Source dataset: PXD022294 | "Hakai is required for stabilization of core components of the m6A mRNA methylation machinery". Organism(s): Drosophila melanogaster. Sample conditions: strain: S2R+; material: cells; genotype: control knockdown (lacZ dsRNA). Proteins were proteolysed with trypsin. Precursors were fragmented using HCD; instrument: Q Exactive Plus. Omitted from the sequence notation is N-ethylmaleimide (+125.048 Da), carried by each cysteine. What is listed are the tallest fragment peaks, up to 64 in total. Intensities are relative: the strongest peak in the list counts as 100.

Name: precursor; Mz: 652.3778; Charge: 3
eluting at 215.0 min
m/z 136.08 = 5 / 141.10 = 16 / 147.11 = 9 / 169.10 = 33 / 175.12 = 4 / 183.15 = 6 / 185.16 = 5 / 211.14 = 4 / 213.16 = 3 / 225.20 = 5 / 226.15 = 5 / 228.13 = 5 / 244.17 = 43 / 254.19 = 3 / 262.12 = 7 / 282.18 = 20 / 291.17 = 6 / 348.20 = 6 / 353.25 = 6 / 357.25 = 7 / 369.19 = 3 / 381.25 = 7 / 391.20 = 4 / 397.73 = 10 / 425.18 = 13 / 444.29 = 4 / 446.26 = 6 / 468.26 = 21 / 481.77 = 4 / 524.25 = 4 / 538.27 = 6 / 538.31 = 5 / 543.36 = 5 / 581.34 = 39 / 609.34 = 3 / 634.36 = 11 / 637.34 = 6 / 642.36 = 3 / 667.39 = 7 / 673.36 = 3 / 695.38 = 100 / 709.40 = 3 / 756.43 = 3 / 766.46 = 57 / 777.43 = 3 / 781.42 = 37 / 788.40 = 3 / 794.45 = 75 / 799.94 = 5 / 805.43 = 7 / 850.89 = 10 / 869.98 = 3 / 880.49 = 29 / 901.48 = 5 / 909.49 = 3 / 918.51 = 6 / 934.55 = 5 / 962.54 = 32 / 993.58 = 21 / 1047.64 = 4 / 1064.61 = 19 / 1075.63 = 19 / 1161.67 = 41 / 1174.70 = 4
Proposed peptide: [Delta:H(2)C(2)]-RGEVINVPALVFNYLPK
Confidence in the match: 65%
Not ruled out: something else (prob. 35%)
Ion assignments: y_1 147.11 | y_2 244.17 | y_3 357.25 | y_5 634.36 | y_6 781.42 | y_7 880.49 | y_8 993.58 | y_9 1064.61 | y_10 1161.67 | b_3 369.19 | b_4 468.26 | b_5 581.34 | b_5++ 291.17 | b_6 695.38 | b_6++ 348.20 | b_7 794.45 | b_7++ 397.73 | b_8++ 446.26 | b_9 962.54 | b_9++ 481.77 | b_10 1075.63 | b_10++ 538.31 | b_11 1174.70 | b_14++ 799.94 | y_2-H2O 226.15 | b_7-NH3 777.43 | b_13-H2O++ 709.40 | a_6 667.39 | a_7 766.46 | a_9 934.55 | a_10 1047.64 | int(PA-CO) 141.10 | int(PA) 169.10 | int(LP-CO) 183.15 | int(VI-CO) 185.16 | int(LP) 211.14 | int(VI) 213.16 | int(IN) 228.13 | int(FN) 262.12 | int(PAL) 282.18 | int(VPAL) 381.25 | int(NYL) 391.20 | int(FNY) 425.18 | int(VFNY) 524.25 | int(FNYL) 538.27 | int(PALVFN) 642.36 | Imm-Y 136.08